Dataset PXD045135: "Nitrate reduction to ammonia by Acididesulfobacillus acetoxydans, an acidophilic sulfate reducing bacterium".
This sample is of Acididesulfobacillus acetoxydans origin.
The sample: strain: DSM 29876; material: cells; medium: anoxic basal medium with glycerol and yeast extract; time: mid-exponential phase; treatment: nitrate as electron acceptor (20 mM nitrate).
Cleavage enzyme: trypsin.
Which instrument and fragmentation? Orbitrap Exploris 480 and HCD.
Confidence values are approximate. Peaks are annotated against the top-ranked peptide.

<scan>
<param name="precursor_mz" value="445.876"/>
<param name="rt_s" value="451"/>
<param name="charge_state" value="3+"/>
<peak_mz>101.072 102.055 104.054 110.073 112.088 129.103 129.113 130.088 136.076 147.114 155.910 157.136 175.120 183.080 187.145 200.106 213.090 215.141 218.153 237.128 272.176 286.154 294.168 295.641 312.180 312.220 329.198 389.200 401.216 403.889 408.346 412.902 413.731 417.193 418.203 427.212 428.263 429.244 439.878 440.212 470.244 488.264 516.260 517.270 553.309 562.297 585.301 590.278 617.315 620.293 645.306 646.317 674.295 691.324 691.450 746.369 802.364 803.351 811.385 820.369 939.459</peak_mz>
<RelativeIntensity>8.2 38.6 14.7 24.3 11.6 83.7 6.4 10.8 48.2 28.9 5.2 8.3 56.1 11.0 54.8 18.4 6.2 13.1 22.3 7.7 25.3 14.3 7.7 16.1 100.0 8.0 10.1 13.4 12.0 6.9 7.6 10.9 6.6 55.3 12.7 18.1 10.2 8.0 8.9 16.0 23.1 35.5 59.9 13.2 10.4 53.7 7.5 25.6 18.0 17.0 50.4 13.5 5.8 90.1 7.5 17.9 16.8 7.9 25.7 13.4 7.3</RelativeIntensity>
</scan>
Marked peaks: y1+ +R 175.12, y2+ +H 312.18, y3+ +D 427.21, y4+ +Y 590.28, y4++ 295.64, y5+ +T 691.32, y6+ +E 820.37, b2+ +RE 286.15, b3+ +M 417.19, b4+ +V 516.26, b5+ +E 645.31, b6+ +T 746.37, y5-NH3+ 674.30, y6-H2O+ 802.36, y6-NH3+ 803.35, a1+ 129.11, a3+ 389.20, a5+ 617.32, p-H2O+++ 439.88, p-NH3+++ 440.21, imm. E 102.06, imm. M 104.05, imm. H 110.07, imm. R-NH3 112.09, imm. Y 136.08
ID: REMVETYDHR, 99%
PTMs: none; Calculated mass: 1334.6037 Da; Observed mass: 1334.606 Da